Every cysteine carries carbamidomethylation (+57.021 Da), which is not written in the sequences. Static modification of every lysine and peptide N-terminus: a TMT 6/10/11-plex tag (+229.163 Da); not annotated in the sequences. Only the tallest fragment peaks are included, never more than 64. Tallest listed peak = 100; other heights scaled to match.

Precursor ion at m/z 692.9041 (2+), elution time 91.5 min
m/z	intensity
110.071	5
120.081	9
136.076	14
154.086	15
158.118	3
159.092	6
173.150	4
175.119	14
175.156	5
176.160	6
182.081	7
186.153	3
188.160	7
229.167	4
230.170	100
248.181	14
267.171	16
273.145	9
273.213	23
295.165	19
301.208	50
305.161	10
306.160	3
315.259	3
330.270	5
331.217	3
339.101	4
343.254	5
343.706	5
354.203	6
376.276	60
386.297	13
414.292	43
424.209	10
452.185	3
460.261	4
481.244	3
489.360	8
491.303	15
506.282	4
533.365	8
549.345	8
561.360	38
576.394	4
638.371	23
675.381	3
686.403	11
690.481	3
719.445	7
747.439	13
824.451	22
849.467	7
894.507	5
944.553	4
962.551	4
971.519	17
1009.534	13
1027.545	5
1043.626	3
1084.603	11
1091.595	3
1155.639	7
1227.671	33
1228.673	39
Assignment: ALFWFDK, probability 99%
Mods: only the fixed ones; Calculated mass: 1383.7957 Da; Bond coverage: 6 of 6; Organism: Synechococcus elongatus
Identified fragments: 230.170: tag ion, 376.276: y1, 301.208: b1, 414.292: b2, 561.360: b3, 273.213: a1, 638.371: y3, 824.451: y4, 971.519: y5, 491.303: y2, 747.439: b4, 1009.534: b6, 386.297: a2, 1084.603: y6, 120.081: F immonium, 533.365: a3, 719.445: a4, 159.092: W immonium, 894.507: b5

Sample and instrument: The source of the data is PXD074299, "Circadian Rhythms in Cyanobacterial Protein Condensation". Source organism: Synechococcus elongatus PCC 7942 = FACHB-805. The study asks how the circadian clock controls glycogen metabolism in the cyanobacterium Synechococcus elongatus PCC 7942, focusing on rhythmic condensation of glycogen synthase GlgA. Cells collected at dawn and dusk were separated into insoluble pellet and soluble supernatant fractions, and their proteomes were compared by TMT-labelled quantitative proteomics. Conditions of this sample: strain: PCC 7942; time: dusk; extract: insoluble pellet fraction. Protease: trypsin. Mass spectrometer: Orbitrap Fusion Lumos. Fragmentation method: HCD.